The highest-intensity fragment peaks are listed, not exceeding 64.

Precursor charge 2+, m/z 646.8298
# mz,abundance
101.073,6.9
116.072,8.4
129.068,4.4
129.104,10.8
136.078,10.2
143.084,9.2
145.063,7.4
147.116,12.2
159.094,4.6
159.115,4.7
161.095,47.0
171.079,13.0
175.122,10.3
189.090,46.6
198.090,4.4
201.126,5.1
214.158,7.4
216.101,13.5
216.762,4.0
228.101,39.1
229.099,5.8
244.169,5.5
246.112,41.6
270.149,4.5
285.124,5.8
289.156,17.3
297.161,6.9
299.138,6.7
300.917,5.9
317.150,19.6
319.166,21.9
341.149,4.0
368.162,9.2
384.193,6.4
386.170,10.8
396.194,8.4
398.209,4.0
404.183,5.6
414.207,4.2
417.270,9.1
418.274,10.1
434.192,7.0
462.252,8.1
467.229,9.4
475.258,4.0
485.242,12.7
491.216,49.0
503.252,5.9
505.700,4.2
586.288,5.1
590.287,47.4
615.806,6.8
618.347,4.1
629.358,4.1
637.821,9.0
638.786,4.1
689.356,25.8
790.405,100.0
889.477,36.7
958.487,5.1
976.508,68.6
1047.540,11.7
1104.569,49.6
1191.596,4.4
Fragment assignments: 790.405 is y8, 976.508 is y10, 1104.569 is y12, 491.216 is y5, 590.287 is y6, 161.095 is a2, 189.090 is b2, 246.112 is b3, 228.101 is b3-H2O, 889.477 is y9, 689.356 is y7, 319.166 is y3, 317.150 is b4, 289.156 is a4, 216.101 is SGA internal, 171.079 is b2-H2O, 485.242 is b6-H2O, 147.116 is y1, 1047.540 is y11, 386.170 is b5-H2O, 129.104 is y1-H2O, 637.821 is precursor-H2O++, 145.063 is SG internal, 434.192 is y4, 101.073 is GA-CO internal, 299.138 is b4-H2O, 503.252 is b6, 404.183 is b5, 201.126 is VT internal, 586.288 is b7-H2O, 129.068 is GA internal, 198.090 is SGA-H2O internal, 1191.596 is y13, 475.258 is a6
Likeliest peptide: TSGASVTVVGDGDK, 99%
Mods: none
Calculated mass: 1291.6256 Da
Mass error: +15.1 ppm
Bonds covered: 12 of 13
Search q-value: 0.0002
Source protein: Penicillin-binding protein (BTBSAS_30099, A0A1D2KPS3)
Residues: 617-630
Observed mass: 1291.645 Da
Order taken from the database: G12-D13

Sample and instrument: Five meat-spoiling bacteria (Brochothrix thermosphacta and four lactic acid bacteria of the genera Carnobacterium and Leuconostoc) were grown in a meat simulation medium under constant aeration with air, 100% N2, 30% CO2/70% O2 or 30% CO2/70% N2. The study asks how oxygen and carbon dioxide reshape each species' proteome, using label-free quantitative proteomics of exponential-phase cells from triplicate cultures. Cells lysed in 8 M urea by bead beating, reduced (DTT), alkylated (chloroacetamide), trypsin digested, desalted; nanoLC C18 50 min gradient on Q Exactive HF-X, DDA, HCD, positive mode, label-free quantification. Experimental condition: material: bacterial cells; medium: meat simulation medium; time: exponential growth phase. Digestion protease: trypsin. Fragmentation by HCD; spectra measured on Q Exactive HF-X.